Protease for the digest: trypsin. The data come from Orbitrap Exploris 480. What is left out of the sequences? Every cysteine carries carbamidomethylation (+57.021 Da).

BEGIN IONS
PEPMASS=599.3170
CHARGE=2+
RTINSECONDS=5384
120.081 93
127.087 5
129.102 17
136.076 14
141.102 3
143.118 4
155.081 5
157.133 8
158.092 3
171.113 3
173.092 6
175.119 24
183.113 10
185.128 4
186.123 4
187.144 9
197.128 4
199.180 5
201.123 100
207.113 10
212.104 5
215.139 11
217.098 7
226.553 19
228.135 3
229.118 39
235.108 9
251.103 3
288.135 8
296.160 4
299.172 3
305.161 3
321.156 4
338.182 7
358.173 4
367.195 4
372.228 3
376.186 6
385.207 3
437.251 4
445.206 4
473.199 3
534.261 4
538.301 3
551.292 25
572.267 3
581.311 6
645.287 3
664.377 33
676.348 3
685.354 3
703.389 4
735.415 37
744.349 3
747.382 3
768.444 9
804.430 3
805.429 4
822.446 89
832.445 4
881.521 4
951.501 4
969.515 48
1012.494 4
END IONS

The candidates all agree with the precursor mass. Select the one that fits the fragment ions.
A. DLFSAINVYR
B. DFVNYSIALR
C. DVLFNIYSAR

Choose A, DLFSAINVYR.

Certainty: 99%
Identified fragments: y1 175.119; y2 338.182; y3 437.251; y4 551.292; y5 664.377; y6 735.415; y7 822.446; y8 969.515; b2 229.118; b3 376.186; b5 534.261; y1-NH3 158.092; y2-NH3 321.156; y7-H2O 804.430; y8-H2O 951.501; b3-H2O 358.173; b4-H2O 445.206; b7-NH3 744.349; a2 201.123; int. AI-CO 157.133; int. AI 185.128; int. FS-CO 207.113; int. FS-H2O 217.098; int. IN 228.135; int. FS 235.108; int. AIN 299.172; imm. F 120.081; imm. Y 136.076